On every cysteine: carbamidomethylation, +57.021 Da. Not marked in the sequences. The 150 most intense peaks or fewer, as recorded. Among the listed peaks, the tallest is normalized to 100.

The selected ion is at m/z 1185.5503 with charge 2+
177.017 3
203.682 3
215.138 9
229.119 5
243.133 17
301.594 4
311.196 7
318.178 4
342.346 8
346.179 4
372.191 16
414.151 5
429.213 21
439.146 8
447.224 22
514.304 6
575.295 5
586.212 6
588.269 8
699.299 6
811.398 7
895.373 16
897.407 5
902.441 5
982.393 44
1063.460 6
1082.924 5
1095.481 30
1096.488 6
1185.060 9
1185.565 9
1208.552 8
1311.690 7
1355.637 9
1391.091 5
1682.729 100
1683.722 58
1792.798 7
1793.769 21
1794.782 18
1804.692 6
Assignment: ELFGIQPDDFLLSCCDEALK (probable)
Mods: only the fixed ones | Monoisotopic mass: 2369.0919 Da | Precursor mass error: -2.5 ppm | Explained intensity: 76% | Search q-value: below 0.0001 | Observed mass: 2369.086 Da | Stretches of unproven order: E1-L2, F3-G4, I5-Q6, P7-D9, D16-K20
Marked peaks: 215.14: a2, 243.13: b2, 318.18: LFG internal, 372.19: b3-H2O, 429.21: b4-H2O, 447.22: b4, 575.30: y5, 895.37: y7, 897.41: y15-NH3++, 982.39: y8, 1095.48: y9, 1096.49: y9 13C, 1208.55: y10, 1355.64: y11, 1682.73: y14, 1683.72: y14 13C, 1792.80: y15-H2O, 1793.77: y15-NH3, 1794.78: y15-NH3 13C

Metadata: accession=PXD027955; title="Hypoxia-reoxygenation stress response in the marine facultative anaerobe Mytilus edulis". The biological source of the sample is Mytilus edulis. The sample: material: digestive gland mitochondria; extract: phosphoprotein enrichment; treatment: normoxic control. The protease used was trypsin. Recorded on Q Exactive.